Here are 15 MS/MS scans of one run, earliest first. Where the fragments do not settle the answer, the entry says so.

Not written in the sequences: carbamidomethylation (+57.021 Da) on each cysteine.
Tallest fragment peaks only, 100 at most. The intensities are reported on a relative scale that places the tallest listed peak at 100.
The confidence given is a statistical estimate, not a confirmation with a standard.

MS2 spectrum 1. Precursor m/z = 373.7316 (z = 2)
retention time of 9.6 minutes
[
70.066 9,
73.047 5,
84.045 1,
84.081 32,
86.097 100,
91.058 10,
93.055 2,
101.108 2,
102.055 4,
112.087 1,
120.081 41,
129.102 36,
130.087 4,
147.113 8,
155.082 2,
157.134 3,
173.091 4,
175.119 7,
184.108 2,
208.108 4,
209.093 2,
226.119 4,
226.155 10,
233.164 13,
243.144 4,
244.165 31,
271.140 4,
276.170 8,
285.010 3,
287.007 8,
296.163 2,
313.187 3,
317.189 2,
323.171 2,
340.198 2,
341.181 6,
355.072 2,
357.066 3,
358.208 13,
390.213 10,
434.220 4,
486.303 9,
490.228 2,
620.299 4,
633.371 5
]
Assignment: none found

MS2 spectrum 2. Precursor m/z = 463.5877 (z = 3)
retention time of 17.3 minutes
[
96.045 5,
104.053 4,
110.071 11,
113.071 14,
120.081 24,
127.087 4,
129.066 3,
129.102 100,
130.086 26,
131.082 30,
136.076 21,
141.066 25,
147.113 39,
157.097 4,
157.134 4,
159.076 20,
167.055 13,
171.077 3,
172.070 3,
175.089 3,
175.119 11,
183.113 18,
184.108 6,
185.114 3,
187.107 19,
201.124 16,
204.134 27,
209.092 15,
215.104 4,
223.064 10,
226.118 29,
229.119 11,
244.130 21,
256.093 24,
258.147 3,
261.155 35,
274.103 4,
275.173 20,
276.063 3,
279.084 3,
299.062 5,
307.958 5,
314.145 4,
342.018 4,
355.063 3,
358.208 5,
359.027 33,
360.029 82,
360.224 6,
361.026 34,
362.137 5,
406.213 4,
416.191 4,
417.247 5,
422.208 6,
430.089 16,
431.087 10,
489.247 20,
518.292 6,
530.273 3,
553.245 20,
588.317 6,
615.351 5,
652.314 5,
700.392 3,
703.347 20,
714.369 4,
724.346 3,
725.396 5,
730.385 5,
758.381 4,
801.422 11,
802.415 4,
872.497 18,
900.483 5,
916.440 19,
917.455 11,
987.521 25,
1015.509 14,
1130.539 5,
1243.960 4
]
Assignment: IDSGRQTITGVNK
How sure: 0.95
Other contenders: n/a
Precursor error: -0.5 ppm
Marked peaks:
129.102  y1-H2O
130.086  y1-NH3
131.082  y2++
147.113  y1
201.124  a2
229.119  b2
244.130  y2-NH3
261.155  y2
358.208  y7-NH3++
360.224  y3
417.247  y4
518.292  y5
730.385  a7
758.381  b7

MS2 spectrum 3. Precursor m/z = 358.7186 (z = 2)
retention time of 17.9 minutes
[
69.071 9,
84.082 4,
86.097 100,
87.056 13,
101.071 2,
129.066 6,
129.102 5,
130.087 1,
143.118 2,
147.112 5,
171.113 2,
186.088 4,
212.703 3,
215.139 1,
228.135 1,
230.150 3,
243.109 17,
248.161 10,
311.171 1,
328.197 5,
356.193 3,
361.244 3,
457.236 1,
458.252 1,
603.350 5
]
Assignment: GANITIK
How sure: 0.65
Other contenders: AANVITK (0.10)
More than one peptide fits the precursor and some of the fragments.
Marked peaks, taking the likeliest candidate:
84.082  Imm-K-NH3
86.097  Imm-L/I
87.056  Imm-N
101.071  a2
129.066  b2
129.102  y1-H2O
130.087  y1-NH3
147.112  y1
186.088  internal AN
215.139  internal IT
228.135  internal NI
243.109  b3
328.197  a4
356.193  b4
361.244  y3
457.236  b5

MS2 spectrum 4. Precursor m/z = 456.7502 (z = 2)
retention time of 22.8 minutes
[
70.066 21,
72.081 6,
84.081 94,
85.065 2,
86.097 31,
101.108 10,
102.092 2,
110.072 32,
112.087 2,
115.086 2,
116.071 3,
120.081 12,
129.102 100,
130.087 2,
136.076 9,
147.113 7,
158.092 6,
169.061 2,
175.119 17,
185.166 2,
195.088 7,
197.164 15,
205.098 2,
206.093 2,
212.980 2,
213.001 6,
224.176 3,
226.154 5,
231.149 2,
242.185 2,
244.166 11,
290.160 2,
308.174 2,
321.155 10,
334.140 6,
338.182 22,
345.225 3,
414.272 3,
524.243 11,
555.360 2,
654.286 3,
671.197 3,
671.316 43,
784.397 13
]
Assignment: KIFGEYR
How sure: 0.95
Other contenders: n/a
Precursor error: -0.7 ppm
Marked peaks:
84.081  Imm-K-NH3
86.097  Imm-L/I
101.108  a1
112.087  Imm-R-NH3
120.081  Imm-F
136.076  Imm-Y
158.092  y1-NH3
175.119  y1
224.176  b2-H2O
242.185  b2
321.155  y2-NH3
334.140  internal FGE
338.182  y2
524.243  y4
654.286  y5-NH3
671.316  y5
784.397  y6

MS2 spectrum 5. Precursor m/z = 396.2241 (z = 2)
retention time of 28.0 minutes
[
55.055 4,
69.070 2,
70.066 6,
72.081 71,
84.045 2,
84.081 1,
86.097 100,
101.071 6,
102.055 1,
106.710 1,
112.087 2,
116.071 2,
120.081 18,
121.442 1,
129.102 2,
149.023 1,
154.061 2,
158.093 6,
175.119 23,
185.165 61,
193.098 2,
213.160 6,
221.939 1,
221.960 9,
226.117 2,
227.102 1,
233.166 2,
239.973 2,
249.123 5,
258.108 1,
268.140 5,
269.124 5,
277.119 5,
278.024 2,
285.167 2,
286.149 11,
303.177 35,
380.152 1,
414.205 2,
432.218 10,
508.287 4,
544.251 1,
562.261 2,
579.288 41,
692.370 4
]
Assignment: VLEFAGR
How sure: 0.30
Other contenders: VLFEAGR (0.10)
The order of two neighbouring residues is in doubt.
Marked peaks, taking the likeliest candidate:
72.081  Imm-V
84.045  Imm-E-H2O
86.097  Imm-L/I
102.055  Imm-E
112.087  Imm-R-NH3
120.081  Imm-F
158.093  y1-NH3
175.119  y1
185.165  a2
213.160  b2
249.123  internal EF-CO
277.119  internal EF
285.167  y3-H2O
286.149  y3-NH3
303.177  y3
562.261  y5-NH3
579.288  y5
692.370  y6

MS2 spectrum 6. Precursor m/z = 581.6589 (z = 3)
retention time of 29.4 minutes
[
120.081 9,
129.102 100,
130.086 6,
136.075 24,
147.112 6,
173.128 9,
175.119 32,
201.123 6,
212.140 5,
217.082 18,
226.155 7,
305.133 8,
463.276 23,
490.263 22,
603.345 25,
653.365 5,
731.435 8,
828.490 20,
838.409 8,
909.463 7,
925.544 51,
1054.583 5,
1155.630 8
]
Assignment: unidentified

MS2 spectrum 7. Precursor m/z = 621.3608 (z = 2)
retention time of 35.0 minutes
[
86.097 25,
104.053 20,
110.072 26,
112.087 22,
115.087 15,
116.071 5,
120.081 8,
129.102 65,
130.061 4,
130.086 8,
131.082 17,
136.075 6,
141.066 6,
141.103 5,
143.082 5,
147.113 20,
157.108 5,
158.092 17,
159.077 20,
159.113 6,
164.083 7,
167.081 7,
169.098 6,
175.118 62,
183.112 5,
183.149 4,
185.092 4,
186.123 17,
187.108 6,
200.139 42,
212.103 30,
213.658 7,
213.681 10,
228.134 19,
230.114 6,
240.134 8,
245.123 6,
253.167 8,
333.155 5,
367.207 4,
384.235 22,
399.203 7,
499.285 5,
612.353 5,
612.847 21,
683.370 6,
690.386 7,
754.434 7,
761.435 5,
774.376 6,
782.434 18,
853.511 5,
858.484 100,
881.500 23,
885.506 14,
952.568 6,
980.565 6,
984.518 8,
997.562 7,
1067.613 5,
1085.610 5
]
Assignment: none found

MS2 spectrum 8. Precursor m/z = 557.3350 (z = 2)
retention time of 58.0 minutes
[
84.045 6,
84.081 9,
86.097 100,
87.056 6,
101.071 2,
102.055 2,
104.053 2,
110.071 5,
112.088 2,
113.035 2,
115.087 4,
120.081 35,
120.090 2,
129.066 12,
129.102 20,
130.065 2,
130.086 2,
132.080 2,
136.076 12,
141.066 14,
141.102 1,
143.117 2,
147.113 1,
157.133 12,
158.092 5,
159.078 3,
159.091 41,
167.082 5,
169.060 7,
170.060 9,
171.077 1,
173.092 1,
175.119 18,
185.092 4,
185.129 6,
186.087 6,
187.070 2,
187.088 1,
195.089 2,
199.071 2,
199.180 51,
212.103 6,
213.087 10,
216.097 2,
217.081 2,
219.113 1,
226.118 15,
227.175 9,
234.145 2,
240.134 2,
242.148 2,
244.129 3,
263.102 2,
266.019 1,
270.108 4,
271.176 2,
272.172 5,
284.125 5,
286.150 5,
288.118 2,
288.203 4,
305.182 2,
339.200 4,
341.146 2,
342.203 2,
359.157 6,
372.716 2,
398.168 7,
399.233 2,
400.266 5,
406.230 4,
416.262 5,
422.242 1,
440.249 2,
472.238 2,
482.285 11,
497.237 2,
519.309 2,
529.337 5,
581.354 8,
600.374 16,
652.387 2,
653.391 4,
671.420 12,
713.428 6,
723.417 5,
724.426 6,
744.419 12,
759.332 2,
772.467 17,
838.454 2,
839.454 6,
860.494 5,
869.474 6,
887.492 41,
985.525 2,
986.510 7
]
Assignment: LVETAALIQR
How sure: 0.85
Other contenders: n/a
Precursor error: +0.1 ppm
Marked peaks:
84.045  Imm-E-H2O
86.097  Imm-L/I
101.071  Imm-Q
102.055  Imm-E
112.088  Imm-R-NH3
158.092  y1-NH3
175.119  y1
226.118  internal TAA-H2O
244.129  internal TAA
286.150  y2-NH3
342.203  b3
399.233  y3-NH3
416.262  y3
671.420  y6
772.467  y7

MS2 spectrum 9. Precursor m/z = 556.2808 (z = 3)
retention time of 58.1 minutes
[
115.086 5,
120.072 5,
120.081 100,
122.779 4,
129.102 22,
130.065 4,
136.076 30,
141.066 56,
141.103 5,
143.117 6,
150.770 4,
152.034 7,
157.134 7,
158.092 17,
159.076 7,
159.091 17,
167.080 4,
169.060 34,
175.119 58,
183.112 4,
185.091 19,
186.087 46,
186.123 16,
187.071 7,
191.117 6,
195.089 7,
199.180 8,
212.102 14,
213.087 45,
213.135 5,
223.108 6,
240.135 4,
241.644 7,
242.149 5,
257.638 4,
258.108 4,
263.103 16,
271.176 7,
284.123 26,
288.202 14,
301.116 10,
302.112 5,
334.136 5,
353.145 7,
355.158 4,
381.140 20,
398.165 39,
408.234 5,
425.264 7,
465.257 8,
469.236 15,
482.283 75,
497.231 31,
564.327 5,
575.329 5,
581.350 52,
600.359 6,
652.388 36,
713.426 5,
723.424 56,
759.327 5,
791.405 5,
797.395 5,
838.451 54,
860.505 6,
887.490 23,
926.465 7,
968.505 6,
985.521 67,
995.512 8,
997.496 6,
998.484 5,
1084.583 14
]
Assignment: unidentified

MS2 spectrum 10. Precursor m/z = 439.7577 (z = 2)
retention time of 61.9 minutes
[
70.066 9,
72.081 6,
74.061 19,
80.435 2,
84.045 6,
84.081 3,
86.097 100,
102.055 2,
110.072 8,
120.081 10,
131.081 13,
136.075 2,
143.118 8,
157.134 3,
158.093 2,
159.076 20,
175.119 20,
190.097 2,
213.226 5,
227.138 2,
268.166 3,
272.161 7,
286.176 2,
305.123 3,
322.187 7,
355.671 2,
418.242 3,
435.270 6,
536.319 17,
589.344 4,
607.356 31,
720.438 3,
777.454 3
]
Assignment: SAITAFLR
How sure: 0.60
Other contenders: n/a
Marked peaks:
74.061  Imm-T
86.097  Imm-L/I
120.081  Imm-F
131.081  a2
158.093  y1-NH3
159.076  b2
175.119  y1
268.166  internal AIT-H2O
272.161  b3
286.176  internal AIT
418.242  y3-NH3
435.270  y3
589.344  y5-H2O
607.356  y5
720.438  y6

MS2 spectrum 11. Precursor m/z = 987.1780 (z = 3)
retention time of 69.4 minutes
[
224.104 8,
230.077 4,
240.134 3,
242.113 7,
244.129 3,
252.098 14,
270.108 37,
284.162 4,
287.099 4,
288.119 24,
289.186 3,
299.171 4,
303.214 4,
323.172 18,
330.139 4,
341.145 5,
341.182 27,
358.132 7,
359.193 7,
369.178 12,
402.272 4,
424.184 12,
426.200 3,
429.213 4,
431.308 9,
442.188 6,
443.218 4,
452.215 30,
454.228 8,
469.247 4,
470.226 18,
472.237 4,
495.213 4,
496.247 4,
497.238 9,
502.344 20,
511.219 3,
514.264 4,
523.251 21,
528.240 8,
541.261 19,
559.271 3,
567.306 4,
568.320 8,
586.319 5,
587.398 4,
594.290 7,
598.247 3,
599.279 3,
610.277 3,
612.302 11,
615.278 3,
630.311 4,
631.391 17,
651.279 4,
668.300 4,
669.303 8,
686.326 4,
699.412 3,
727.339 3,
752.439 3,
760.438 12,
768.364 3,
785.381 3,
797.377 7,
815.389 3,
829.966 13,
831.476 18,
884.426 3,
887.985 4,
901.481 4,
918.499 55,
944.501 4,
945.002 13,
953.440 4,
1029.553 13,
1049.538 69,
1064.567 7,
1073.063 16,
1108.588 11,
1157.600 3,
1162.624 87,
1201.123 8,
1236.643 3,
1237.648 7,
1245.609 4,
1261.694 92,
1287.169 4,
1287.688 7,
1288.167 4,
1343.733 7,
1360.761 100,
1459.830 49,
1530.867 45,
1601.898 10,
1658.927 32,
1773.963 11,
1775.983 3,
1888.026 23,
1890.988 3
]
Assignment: unassigned

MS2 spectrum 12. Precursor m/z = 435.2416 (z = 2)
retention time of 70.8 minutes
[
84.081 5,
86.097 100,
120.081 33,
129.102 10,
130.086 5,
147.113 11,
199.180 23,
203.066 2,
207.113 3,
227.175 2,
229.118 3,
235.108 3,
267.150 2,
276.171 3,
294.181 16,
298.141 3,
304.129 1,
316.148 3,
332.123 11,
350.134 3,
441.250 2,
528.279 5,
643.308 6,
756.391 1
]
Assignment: LLDSFFK
How sure: 0.90
Other contenders: LLDAYFK (0.05)
More than one peptide fits the precursor and some of the fragments.
Precursor error: -0.9 ppm
Marked peaks, taking the likeliest candidate:
84.081  Imm-K-NH3
86.097  Imm-L/I
120.081  Imm-F
129.102  y1-H2O
130.086  y1-NH3
147.113  y1
199.180  a2
203.066  internal DS
207.113  internal SF-CO
227.175  b2
229.118  internal LD
235.108  internal SF
276.171  y2-H2O
294.181  y2
298.141  internal LDS-H2O
316.148  internal LDS
332.123  internal DSF-H2O
350.134  internal DSF
441.250  y3
528.279  y4
643.308  y5
756.391  y6

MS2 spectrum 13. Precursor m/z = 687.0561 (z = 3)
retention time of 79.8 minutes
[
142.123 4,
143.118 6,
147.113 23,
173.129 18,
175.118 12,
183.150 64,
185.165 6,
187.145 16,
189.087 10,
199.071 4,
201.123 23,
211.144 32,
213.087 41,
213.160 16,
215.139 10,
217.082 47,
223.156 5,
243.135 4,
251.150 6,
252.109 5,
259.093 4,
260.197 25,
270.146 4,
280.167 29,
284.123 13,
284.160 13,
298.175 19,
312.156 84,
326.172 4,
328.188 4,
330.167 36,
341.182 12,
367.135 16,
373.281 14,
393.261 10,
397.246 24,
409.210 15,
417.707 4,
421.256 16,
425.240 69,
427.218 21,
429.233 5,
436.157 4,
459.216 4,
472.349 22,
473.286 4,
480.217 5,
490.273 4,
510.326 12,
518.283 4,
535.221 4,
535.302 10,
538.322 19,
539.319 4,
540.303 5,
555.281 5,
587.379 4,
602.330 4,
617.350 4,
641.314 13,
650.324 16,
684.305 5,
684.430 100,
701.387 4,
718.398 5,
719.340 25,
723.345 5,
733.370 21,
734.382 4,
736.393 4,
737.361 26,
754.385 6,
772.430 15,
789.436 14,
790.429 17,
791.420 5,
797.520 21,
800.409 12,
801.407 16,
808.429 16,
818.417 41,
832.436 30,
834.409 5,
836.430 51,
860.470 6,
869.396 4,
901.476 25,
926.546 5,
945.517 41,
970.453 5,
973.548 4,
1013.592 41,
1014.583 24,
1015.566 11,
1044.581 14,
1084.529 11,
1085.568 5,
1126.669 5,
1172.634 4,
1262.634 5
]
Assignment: not identified

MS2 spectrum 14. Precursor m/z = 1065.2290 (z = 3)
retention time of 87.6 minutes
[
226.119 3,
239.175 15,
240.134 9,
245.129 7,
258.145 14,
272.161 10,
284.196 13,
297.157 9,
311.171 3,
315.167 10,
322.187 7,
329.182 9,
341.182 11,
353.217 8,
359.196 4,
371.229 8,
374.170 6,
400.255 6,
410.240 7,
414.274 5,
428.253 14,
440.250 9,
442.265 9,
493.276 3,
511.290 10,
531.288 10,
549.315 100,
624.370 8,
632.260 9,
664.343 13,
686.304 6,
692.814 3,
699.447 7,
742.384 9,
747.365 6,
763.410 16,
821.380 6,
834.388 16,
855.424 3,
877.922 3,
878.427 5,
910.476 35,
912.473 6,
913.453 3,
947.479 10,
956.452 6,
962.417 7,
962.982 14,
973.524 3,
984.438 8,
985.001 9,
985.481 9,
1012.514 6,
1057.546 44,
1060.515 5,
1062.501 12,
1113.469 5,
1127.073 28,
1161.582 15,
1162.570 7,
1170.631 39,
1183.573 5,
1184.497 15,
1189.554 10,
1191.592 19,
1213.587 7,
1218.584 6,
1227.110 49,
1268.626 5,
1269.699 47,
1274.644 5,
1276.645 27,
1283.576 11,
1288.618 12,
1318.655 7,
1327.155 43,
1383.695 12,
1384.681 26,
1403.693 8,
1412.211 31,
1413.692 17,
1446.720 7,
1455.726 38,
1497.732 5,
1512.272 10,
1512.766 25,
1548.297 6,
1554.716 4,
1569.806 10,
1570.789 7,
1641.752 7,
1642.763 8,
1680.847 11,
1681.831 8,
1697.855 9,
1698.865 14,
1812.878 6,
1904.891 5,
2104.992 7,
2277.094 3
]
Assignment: no confident match
Some peaks fit a peptide that may have been co-isolated: VALSGLTVAEHFRDQGQDVLFFVDNIFR/3 at m/z 1065.22, with b3 284.196, y2 322.187, b4 371.229, b5 428.253, y4 549.315, y5 664.343, y6 763.410, y7 910.476, y8 1057.546, y9 1170.631, y10 1269.699, y13 1569.806, y14 1697.855

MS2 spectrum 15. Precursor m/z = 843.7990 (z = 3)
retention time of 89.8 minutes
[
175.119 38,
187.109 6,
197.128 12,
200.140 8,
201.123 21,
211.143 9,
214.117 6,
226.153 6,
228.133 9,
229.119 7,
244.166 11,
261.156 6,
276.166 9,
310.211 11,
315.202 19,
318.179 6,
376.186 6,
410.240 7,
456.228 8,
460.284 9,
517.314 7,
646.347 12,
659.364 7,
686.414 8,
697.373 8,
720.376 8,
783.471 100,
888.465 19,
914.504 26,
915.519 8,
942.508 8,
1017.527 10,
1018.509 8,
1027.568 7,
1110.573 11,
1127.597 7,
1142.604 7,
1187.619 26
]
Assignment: NAPEKLFVLDFLDLMPPTLVTR
How sure: 0.90
Other contenders: n/a
Precursor error: +1.5 ppm
Marked peaks:
175.119  y1
201.123  internal VT
229.119  internal LD
261.156  internal LF
276.166  y2
318.179  b6-H2O++
376.186  internal LDF
686.414  y6
783.471  y7
914.504  y8
1027.568  y9
1110.573  b10-NH3
1127.597  b10
1142.604  y10

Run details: The sample derives from Hyphomicrobium sp. MC8b. Recorded for this sample: strain: MC8b; material: cells; medium: mineral minimal medium; time: exponential phase; genome: PRJEB40967. The sample was digested using trypsin. Note that the instrument was Q Exactive HF.